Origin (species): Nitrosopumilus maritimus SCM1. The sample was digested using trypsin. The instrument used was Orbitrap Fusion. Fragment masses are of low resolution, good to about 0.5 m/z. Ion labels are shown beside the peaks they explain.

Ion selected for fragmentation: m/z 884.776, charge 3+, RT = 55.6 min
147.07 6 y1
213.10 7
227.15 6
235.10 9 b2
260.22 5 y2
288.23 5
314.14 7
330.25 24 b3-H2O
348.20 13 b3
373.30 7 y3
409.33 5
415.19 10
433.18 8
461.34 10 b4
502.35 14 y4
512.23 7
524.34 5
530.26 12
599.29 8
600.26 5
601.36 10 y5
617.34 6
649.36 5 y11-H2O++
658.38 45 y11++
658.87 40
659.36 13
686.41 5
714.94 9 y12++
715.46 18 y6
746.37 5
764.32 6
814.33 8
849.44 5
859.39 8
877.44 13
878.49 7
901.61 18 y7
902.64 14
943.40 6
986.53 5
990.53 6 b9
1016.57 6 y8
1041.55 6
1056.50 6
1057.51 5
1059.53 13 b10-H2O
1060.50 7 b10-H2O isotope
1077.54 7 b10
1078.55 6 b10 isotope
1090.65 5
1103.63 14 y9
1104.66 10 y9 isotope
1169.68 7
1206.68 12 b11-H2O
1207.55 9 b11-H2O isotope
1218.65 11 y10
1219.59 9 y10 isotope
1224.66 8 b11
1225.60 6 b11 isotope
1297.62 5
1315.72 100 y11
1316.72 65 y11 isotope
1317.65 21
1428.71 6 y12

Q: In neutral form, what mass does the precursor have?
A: By the relation M = (m/z − 1.00728) × 3, M is 2651.306 Da.

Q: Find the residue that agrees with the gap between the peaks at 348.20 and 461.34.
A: Gap 113.14: leucine or isoleucine (L/I), residue mass 113.08.

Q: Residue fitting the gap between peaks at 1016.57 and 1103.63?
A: gap=87.06; residue=serine (S); residue mass=87.03

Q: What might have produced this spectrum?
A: FSILPESSESFLPDSDWNVEILK (prob. 0.99)

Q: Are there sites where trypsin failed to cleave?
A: No site was missed.

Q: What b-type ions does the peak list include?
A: b2, b3, b4, b9, b10 and b11.